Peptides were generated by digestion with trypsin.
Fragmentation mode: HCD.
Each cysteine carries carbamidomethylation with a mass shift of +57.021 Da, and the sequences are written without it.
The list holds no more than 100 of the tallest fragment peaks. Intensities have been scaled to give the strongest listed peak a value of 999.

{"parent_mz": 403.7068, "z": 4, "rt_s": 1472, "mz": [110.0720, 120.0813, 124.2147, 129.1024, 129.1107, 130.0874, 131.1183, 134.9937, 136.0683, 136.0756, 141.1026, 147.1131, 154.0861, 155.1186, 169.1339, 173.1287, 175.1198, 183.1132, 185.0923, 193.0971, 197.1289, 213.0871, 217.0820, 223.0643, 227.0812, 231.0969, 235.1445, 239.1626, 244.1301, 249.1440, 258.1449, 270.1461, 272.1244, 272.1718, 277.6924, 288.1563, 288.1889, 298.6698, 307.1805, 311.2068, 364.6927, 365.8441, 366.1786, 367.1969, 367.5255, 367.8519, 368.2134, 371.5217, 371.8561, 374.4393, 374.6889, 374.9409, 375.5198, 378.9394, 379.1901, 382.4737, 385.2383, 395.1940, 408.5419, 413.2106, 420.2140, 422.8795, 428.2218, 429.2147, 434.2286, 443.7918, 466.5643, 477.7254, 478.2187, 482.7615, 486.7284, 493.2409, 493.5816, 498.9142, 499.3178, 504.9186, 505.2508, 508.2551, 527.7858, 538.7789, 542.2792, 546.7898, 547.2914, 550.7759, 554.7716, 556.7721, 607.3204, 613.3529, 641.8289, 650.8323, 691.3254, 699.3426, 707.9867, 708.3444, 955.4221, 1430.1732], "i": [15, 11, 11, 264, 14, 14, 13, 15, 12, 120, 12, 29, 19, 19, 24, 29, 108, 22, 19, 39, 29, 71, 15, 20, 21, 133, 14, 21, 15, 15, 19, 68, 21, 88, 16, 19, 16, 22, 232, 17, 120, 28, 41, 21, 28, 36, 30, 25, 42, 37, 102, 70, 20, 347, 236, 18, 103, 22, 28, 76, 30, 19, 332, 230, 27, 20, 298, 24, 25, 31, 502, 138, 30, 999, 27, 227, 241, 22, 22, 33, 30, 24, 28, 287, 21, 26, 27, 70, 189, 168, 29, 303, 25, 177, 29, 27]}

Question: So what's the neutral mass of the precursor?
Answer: Computed: 1610.798 Da. Method: (m/z − 1.00728) × 4.

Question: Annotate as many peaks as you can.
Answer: 175.12 y1 +R; 272.17 y2 +P; 499.32 y4 +AR; 613.35 y5 +N; 307.18 y5^2; 364.69 y6^2 +D; 429.21 y7^2 +E; 486.73 y8^2 +D; 550.78 y9^2 +K; 367.53 y9^3; 607.32 y10^2 +L; 650.83 y11^2 +S; 434.23 y11^3; 708.34 y12^2 +D; 504.92 y13^3 +P; 378.94 y13^4; 197.13 b2 +VP; 298.67 y5-NH3^2; 420.21 y7-H2O^2; 955.42 y8-NH3; 477.73 y8-H2O^2; 478.22 y8-NH3^2; 641.83 y11-H2O^2; 699.34 y12-H2O^2; 169.13 a2; 379.19 y13^4 isotope; 505.25 y13^3 isotope

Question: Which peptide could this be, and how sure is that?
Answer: VPDSLKDEDNARPR [99%]